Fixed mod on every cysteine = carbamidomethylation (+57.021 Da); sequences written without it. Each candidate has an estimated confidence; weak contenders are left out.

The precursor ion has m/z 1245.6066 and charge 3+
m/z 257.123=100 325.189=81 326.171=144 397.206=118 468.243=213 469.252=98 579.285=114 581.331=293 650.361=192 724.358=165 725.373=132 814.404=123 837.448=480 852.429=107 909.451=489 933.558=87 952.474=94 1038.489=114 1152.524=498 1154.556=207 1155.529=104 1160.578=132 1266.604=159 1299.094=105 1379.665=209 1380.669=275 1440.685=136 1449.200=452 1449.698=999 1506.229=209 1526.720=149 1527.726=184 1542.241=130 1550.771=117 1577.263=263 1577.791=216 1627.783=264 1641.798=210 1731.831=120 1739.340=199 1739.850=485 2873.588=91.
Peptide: GAQPVEAAIPFEHTTSGLN[Deamidated]SVTFNINEGSDFTGAVR - 75%
Neutral mass: 3733.798 Da
Peak annotations: y6 = 650.361, y8 = 852.429, y9 = 909.451, y10 = 1038.489, y11 = 1152.524, y13 = 1379.665, y14 = 1526.720, y15 = 1627.783, y15^2 = 814.404, y27^2 = 1449.698, y28^2 = 1506.229, y30^2 = 1577.263, y31^2 = 1641.798, y33^2 = 1739.850, b3 = 257.123, b8 = 724.358, b9 = 837.448, y27-H2O^2 = 1440.685, b19-H2O^2 = 952.474, internal-QPV = 325.189, internal-PVE = 326.171, internal-PVEAAI = 581.331, y13 M+1 = 1380.669, y14 M+1 = 1527.726

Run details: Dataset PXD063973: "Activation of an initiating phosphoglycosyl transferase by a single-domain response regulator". Source organism: Myxococcus xanthus DK 1622. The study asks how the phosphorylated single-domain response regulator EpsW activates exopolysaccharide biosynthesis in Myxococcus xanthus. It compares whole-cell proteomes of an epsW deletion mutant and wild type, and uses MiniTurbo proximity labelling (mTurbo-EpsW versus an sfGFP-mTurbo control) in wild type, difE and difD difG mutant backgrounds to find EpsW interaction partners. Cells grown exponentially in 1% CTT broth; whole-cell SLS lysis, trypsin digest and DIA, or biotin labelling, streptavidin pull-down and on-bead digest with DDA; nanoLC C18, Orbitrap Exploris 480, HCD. Conditions of this sample: strain: DK1622 background; material: cells. For digestion, trypsin was used. Recorded with HCD fragmentation (instrument: Orbitrap Exploris 480).